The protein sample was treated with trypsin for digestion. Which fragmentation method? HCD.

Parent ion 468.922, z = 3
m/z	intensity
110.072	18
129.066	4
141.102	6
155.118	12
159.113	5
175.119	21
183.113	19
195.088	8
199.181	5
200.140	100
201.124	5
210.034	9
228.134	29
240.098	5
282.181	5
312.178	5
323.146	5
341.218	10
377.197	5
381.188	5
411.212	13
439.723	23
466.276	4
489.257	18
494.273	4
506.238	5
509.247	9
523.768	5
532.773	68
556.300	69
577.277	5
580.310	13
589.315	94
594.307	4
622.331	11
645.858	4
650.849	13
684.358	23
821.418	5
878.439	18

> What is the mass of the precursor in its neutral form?
1403.744 Da [(m/z − 1.00728) × 3].

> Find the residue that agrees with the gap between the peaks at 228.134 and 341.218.
With a residue mass of 113.084, leucine or isoleucine (L/I) matches the gap of 113.084.

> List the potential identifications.
* NLLSVGHQPFHR (99%)

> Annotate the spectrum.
{"y1": 175.12, "y2": 312.18, "y4": 556.30, "y5": 684.36, "y6": 821.42, "y6++": 411.21, "y7": 878.44, "y7++": 439.72, "y8++": 489.26, "y9++": 532.77, "y10++": 589.32, "y11++": 645.86, "b2": 228.13, "b3": 341.22, "y9-H2O++": 523.77, "y10-H2O++": 580.31, "a2": 200.14, "internal-LS-H2O": 183.11, "internal-GH": 195.09, "internal-LS": 201.12, "internal-GHQ": 323.15, "internal-SVGH": 381.19, "imm H": 110.07}

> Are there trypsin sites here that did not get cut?
Zero missed sites.